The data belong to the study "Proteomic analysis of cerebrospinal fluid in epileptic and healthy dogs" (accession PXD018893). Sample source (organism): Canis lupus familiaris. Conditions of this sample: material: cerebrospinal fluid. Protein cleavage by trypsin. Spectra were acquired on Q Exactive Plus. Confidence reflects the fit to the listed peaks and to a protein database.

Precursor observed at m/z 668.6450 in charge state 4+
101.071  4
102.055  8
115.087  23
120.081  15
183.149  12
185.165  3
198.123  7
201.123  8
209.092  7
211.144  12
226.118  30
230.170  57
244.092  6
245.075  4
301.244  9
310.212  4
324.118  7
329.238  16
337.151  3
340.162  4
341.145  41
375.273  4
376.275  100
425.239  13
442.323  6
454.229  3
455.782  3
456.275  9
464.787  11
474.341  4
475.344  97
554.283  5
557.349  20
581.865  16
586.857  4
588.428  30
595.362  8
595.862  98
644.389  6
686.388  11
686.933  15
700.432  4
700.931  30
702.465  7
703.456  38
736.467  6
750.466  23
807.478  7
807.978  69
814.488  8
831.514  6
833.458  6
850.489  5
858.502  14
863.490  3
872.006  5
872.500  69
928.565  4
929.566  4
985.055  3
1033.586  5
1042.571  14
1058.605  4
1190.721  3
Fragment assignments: 376.275: y1, 475.344: y2, 588.428: y3, 703.456: y4, 831.514: y5, 928.565: y6, 464.787: y6(2+), 329.238: b1, 442.323: b2, 557.349: b3, 686.388: b4, 833.458: b5, 1190.721: b6, 595.862: b6(2+), 644.389: b7(2+), 700.931: b8(2+), 750.466: b9(2+), 807.978: b10(2+), 872.500: b11(2+), 985.055: b13(2+), 1042.571: b14(2+), 814.488: y5-NH3, 456.275: y6-NH3(2+), 586.857: b6-H2O(2+), 863.490: b11-H2O(2+), 301.244: a1, 183.149: internal PL-CO, 198.123: internal PQ-CO, 211.144: internal PL, 226.118: internal PQ, 244.092: internal QN[+0.9840], 245.075: internal DE, 310.212: internal PLV, 341.145: internal PQN[+0.9840], 425.239: internal PLVD, 454.229: internal PQN[+0.9840]L, 554.283: internal PLVDE, 101.071: immonium Q, 102.055: immonium E, 120.081: immonium F, 230.170: cleaved tag, 929.566: y6 isotope
Call: [+229.1629]-VLDEFK[+229.1629]PLVDEPQN[+0.9840]LVK[+229.1629] (98%)
Formula: C115[13C]12H206N23[15N]3O35
Precursor error: +2.1 ppm
Backbone bonds with an ion: 16 of 16
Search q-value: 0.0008
Measured neutral mass: 2670.551 Da